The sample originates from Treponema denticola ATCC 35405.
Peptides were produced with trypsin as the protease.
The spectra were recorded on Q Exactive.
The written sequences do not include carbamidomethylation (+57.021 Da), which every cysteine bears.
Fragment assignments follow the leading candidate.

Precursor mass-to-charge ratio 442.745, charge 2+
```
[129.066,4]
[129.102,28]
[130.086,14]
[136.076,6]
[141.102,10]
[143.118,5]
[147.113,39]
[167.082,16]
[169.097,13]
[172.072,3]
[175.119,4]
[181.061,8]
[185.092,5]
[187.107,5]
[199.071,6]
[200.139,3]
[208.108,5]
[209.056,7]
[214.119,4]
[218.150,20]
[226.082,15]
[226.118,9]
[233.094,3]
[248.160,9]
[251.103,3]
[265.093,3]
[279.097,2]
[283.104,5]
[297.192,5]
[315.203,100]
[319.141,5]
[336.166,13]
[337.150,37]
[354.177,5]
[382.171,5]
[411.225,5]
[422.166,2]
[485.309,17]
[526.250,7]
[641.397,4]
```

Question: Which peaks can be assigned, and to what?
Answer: 147.113 -> y1 +K, 218.150 -> y2 +A, 315.203 -> y3 +P, 485.309 -> y5 +GI, 641.397 -> y7 +GV, 129.102 -> y1-H2O, 130.086 -> y1-NH3, 200.139 -> y2-H2O, 297.192 -> y3-H2O, 226.082 -> b2-H2O, 283.104 -> b3-H2O, 382.171 -> b4-H2O, 141.102 -> int(PA-CO), 169.097 -> int(PA), 172.072 -> int(NG), 214.119 -> int(GVG)

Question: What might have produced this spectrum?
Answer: ENGVGIPAK
Conf.: very high

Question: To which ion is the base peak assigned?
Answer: The peak at m/z 315.203 comes from y3, that is, the last 3 residues (PAK), charge 1+.

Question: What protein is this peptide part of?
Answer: Membrane lipoprotein TmpC, putative (TDE_1950, Q73LB5), residues 314 to 322.

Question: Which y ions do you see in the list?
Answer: y1, y2, y3, y5 and y7.